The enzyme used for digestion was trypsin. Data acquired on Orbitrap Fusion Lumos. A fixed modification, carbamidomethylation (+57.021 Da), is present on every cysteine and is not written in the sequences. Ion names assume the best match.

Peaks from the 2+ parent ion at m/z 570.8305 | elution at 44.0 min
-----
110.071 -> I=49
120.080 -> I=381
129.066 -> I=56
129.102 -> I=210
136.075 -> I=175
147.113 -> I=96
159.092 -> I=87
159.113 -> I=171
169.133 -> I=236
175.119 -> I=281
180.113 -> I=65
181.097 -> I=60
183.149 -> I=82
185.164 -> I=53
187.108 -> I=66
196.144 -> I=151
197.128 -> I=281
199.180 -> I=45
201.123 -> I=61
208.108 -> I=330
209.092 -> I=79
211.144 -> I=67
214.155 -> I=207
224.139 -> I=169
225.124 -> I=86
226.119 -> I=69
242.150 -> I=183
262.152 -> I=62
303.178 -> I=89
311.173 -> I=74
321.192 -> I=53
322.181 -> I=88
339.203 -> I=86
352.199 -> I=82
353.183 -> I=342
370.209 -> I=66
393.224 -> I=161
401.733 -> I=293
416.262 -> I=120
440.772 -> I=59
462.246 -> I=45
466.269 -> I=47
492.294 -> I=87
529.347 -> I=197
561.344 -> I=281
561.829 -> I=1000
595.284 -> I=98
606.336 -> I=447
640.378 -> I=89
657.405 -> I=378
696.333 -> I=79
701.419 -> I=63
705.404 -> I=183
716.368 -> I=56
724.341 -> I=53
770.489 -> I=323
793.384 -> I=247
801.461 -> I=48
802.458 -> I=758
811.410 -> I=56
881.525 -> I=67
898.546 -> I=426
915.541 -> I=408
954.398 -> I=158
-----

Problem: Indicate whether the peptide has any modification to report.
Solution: Nope.

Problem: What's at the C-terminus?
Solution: Arginine, symbol R.

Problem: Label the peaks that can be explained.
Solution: precursor-18(2+) 561.83; y(7) 802.46; y(5) 606.34; y(8) 915.54; imm F 120.08; b(2)-18 208.11; y(7)(2+) 401.73; int. PV 197.13; y(1) 175.12; int. PV-28 169.13; y(6) 705.40; y(3) 393.22; y(4) 492.29; b(3) 339.20; int. PL-28 183.15; b(2)-17 209.09; int. PVN 311.17; b(2) 226.12; int. PL 211.14; b(3)-18 321.19; b(8)-18 801.46

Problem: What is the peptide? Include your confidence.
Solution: QPLPVNVAFR
Posterior probability: 0.99

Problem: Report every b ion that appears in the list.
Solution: b2 and b3.

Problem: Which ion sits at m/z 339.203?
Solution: The annotation at m/z 339.203 is b(3), which stands for the first 3 residues (QPL), charge 1+.

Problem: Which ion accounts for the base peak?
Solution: At m/z 561.829: precursor-18(2+), corresponding to the whole peptide after loss of water.

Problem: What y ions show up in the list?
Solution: y1, y3, y4, y5, y6, y7 and y8.